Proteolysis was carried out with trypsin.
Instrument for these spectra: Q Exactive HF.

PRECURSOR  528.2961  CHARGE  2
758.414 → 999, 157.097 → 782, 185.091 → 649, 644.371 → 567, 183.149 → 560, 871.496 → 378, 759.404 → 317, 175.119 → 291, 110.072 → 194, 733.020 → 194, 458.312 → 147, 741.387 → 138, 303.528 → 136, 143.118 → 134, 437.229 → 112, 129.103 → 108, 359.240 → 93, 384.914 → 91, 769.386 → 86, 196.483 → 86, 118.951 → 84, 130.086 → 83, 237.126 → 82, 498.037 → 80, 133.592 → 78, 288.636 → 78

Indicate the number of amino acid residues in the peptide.
10 residues in total.

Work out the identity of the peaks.
157.10 is a2; 175.12 is y1; 185.09 is b2; 359.24 is y3; 458.31 is y4; 644.37 is y6; 741.39 is y7-NH3; 758.41 is y7; 871.50 is y8

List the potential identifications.
SPINGEVIAR (0.99)

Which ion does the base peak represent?
m/z 758.414 = y7; the last 7 residues (NGEVIAR), charge 1+.

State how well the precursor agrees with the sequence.
We calculate m/z 528.2958, so the error is +0.5 ppm.

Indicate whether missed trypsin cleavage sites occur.
Zero.

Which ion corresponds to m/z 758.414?
m/z 758.414 = y7; the last 7 residues (NGEVIAR), charge 1+.